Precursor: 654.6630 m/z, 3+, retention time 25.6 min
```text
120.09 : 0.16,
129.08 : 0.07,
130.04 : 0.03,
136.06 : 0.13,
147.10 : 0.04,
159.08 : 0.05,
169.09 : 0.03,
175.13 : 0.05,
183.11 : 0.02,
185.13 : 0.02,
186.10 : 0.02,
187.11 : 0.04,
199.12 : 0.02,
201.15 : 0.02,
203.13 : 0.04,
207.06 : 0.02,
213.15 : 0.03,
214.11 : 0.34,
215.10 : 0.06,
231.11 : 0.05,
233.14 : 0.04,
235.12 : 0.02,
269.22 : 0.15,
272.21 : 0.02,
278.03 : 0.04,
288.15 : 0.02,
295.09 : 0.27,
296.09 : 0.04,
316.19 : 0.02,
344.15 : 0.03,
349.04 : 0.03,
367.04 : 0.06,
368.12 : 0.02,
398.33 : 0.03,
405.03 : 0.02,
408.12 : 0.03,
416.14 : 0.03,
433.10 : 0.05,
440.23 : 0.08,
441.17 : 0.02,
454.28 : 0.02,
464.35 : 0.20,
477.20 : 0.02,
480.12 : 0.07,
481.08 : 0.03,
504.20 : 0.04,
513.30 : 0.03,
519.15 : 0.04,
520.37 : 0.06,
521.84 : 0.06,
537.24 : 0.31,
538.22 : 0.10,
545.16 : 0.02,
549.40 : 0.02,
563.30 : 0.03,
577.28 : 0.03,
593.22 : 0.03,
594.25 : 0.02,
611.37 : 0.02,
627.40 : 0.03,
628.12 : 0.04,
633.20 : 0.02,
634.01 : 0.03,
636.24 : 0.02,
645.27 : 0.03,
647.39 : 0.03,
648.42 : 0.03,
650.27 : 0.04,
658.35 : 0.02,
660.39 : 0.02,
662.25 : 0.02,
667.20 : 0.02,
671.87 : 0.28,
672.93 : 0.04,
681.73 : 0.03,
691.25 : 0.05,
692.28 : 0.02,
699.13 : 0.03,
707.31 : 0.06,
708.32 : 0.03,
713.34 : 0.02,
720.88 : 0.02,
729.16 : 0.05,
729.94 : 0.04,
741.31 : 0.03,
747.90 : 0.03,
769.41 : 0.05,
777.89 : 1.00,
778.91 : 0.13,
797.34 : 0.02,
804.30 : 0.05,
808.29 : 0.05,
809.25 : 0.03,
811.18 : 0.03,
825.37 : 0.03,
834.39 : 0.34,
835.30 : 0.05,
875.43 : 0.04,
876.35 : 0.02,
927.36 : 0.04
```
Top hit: FM[Oxidation]IPDANDDIRLEQLR (prob. 99%)
Calculated monoisotopic mass: 1960.9677 Da
Matched intensity: 38%
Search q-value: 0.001
Source protein: QKR58E-1 (qkr58E-1, O44435)
Residues: 211-226
Observed mass: 1960.967 Da
Interpreted peaks:
| m/z | ion |
|---|---|
| 120.09 | imm(F) |
| 175.13 | y1 |
| 288.15 | y2 |
| 295.09 | b2 |
| 464.35 | y7 2+ |
| 658.35 | y5 |
| 671.87 | y11 2+ |
| 691.25 | b6 |
| 692.28 | b6 13C |
| 777.89 | y13 2+ |
| 834.39 | y14 2+ |

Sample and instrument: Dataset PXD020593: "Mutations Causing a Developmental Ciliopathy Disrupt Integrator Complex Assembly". The study's record names Drosophila melanogaster and Homo sapiens. Enzyme: trypsin. What were the spectra measured on? Orbitrap Fusion. Expect fragment mass errors of up to 0.5 m/z.